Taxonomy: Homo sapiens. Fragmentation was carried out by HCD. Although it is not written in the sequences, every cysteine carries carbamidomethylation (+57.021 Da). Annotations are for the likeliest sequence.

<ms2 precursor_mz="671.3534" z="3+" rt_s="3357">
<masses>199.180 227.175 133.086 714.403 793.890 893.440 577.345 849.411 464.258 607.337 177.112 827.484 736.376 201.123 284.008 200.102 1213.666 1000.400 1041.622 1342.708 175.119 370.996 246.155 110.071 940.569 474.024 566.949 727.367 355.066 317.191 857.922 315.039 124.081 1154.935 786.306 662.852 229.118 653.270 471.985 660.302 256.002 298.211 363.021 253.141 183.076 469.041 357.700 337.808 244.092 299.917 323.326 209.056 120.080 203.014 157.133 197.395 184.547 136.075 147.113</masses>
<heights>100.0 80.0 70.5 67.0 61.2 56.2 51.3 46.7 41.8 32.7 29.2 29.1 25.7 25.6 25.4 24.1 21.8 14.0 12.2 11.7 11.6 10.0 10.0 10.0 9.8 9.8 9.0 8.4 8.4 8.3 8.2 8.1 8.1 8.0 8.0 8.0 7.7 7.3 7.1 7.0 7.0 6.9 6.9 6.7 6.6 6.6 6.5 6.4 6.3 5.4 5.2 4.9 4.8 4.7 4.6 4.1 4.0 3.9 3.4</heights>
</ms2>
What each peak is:
- 175.119: y1
- 246.155: y2
- 317.191: y3
- 464.258: y4
- 577.345: y5
- 714.403: y6
- 357.700: y6++
- 827.484: y7
- 940.569: y8
- 1041.622: y9
- 1213.666: y11
- 607.337: y11++
- 1342.708: y12
- 736.376: y13++
- 793.890: y14++
- 857.922: y15++
- 893.440: y16++
- 227.175: b2
- 298.211: b3
- 662.852: y12-H2O++
- 727.367: y13-H2O++
- 849.411: y15-NH3++
- 199.180: a2
- 200.102: AQ internal
- 244.092: QD internal
- 110.071: imm(H)
- 120.080: imm(F)
Candidate: LLAQDEEGDTLLHLFAAR
Certainty: 0.99
Chemical formula: C89H142N24O29
Calculated mass: 2011.0375 Da
Error: +0.5 ppm
Protein: NF-kappa-B inhibitor delta (NFKBID, Q8NI38)
Organism: Homo sapiens